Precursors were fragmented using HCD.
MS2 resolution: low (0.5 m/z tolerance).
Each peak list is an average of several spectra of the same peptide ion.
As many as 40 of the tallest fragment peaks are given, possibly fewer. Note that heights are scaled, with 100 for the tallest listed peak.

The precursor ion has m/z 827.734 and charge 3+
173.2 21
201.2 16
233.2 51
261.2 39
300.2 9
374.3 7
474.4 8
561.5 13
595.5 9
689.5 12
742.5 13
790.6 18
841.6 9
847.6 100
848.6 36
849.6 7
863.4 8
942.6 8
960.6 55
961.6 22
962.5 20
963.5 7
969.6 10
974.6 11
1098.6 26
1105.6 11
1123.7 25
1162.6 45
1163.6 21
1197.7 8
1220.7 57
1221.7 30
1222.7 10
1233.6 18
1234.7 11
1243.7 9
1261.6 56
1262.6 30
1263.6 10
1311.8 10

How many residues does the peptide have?
22 residues in total.

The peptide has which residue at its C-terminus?
R (arginine).

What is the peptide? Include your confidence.
SLVYSGDHDMGVPYIGTQSWIR
Conf.: 99%

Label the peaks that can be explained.
474.4 y3+; 561.5 y4+; 689.5 y5+; 790.6 y6+; 847.6 y7+; 960.6 y8+; 1123.7 y9+; 1220.7 y10+; 1197.7 y21++; 201.2 b2+; 300.2 b3+; 974.6 b9+; 1105.6 b10+; 1162.6 b11+; 1261.6 b12+; 942.6 y8-H2O+; 841.6 b8-H2O+; 1243.7 b12-H2O+; 173.2 a2+; 848.6 y7+ iso1; 961.6 y8+ iso1; 1163.6 b11+ iso1; 1221.7 y10+ iso1; 1262.6 b12+ iso1

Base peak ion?
It is y7+ at m/z 847.6: the last 7 residues (GTQSWIR), charge 1+.

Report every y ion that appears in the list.
y3, y4, y5, y6, y7, y8, y9, y10 and y21.